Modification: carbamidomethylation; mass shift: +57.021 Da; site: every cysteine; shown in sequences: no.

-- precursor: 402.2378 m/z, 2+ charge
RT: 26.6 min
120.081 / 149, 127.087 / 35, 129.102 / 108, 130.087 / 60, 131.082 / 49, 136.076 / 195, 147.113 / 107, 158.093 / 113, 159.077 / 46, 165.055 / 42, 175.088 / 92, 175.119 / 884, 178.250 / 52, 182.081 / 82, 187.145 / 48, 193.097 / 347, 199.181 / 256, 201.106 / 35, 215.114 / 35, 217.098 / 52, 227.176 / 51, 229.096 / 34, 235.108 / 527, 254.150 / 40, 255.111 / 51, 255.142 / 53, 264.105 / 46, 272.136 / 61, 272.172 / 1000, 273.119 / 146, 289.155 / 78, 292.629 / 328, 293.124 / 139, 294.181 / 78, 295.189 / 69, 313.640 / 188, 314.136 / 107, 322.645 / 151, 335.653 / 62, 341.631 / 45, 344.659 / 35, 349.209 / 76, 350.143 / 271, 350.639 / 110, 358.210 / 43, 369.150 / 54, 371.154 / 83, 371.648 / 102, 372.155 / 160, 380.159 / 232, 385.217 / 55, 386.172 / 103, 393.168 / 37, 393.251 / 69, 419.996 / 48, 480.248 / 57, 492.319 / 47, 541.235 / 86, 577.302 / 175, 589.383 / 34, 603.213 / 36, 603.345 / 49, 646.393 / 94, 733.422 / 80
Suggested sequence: LLPMTTK - 90%
PTMs: none
Precursor error: -1.5 ppm
Share of listed intensity explained: 12%
Backbone bonds with an ion: 4 of 6
Measured neutral mass: 802.461 Da
Residues the ladder does not order: none
Fragment annotation: y1-H2O (129.102), y1-NH3 (130.087), y1 (147.113), a2 (199.181), b2 (227.176), y5(2+) (289.155), y3 (349.209), y4 (480.248), y5 (577.302)

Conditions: This sample is of Moorella thermoacetica ATCC 39073 origin. Proteins extracted with 1% SDS and 8 M urea, sonicated, trypsin digested, C18 spin column cleanup; EASY-nano-LC 1200 coupled to Orbitrap Fusion Lumos, DDA, label-free. Enzyme: trypsin. The instrument was Orbitrap Fusion Lumos, and the fragmentation method was HCD.